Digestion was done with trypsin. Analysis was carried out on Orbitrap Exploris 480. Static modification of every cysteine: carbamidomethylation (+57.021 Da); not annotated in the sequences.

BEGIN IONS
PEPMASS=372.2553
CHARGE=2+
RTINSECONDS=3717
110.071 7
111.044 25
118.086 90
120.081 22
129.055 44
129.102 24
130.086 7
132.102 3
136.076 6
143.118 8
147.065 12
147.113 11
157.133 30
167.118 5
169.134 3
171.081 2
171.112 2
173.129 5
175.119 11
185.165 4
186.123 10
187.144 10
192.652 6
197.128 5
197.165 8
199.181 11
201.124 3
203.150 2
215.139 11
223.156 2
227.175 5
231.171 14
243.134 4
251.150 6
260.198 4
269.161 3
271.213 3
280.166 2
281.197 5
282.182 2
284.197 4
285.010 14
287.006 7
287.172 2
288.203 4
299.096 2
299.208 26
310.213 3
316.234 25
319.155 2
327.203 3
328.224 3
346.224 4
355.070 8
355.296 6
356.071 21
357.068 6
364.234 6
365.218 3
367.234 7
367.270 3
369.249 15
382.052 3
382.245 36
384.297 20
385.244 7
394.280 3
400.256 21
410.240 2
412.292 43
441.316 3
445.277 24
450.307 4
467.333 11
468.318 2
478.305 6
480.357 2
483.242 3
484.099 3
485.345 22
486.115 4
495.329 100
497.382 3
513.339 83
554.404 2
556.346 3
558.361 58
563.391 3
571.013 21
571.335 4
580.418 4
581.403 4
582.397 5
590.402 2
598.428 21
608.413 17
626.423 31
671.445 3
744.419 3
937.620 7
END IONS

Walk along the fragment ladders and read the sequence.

With a charge of 2+, the precursor at m/z 372.2553 amounts to 742.496 Da as a neutral molecule.

b series, N-terminal end first, starting from the mass of a proton (1.007):
b2 186.123: +185.116 = a gap that could be G + K
b3 299.208: +113.085 = L/I
b4 412.292: +113.084 = L/I
b5 513.339: +101.047 = T
b6 626.423: +113.084 = L/I
Gap from the last b ion to MH+ - H2O: 99.07 = V

Partial sequence: [185.116]LLTLV. Read L as L or I.

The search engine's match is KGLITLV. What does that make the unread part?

KG weighs 185.116, for the gap of 185.116.
Its calculated mass is 742.495 Da, and the precursor gives 742.496.

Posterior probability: 95%
Fragment matches:
495.329: b5-H2O
118.086: y1
513.339: b5
412.292: b4
626.423: b6
299.208: b3
485.345: a5
598.428: a6
384.297: a4
608.413: b6-H2O
231.171: y2
186.123: b2
385.244: int GLIT
281.197: b3-H2O
284.197: int GLI
328.224: int LIT
271.213: a3
310.213: int LIT-H2O
394.280: b4-H2O
282.182: b3-NH3